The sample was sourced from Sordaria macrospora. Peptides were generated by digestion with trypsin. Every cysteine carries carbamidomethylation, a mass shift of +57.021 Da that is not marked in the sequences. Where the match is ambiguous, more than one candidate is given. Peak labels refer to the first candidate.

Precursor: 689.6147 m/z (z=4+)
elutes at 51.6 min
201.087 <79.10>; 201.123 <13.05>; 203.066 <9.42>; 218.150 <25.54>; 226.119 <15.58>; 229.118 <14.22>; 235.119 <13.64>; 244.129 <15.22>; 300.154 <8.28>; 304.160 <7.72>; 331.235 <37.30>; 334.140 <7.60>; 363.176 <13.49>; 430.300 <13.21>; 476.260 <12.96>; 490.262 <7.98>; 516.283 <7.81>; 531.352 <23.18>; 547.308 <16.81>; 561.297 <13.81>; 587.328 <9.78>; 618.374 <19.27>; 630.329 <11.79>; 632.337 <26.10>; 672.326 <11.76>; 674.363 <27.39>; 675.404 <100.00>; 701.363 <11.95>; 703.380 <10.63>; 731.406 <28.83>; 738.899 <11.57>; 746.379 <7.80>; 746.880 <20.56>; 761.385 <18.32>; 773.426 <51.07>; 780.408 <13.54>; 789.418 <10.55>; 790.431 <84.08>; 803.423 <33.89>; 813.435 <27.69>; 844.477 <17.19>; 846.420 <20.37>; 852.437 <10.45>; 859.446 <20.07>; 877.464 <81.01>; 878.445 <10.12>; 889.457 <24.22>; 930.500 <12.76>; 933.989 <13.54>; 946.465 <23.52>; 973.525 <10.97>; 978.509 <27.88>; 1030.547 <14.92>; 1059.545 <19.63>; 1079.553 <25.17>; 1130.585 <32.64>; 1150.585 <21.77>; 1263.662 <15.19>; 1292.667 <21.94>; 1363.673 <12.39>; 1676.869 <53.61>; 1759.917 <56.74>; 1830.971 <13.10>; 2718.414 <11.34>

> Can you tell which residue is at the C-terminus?
Lysine [K].

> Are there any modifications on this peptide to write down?
No, none to report.

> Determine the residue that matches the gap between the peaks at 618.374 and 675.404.
The residue matching the gap of 57.030 is glycine (G), residue mass 57.021.

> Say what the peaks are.
201.087 b2
201.123 y2-NH3
203.066 SD internal
218.150 y2
229.118 EV internal
235.119 PH internal
244.129 DK internal
300.154 b3
331.235 y3
363.176 PHQ internal
430.300 y4
476.260 PHQL internal
531.352 y5
618.374 y6
632.337 y13++
672.326 b6-H2O
675.404 y7
746.880 b14++
761.385 b7
790.431 y8
803.423 b15++
813.435 y16++
852.437 y25+++
859.446 y9-H2O
877.464 y9
889.457 b8
933.989 y19++
946.465 b9
978.509 y10
1059.545 b10
1079.553 y11
1130.585 b11
1150.585 y12
1263.662 y13
1676.869 b16
1759.917 b17-H2O

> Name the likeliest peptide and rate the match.
AEVDKFAQGLAPHQLATTSDGSTVLAK
Conf.: near certain
Not ruled out: n/a

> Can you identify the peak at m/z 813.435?
At m/z 813.435: y16++, corresponding to the last 16 residues (PHQLATTSDGSTVLAK), charge 2+.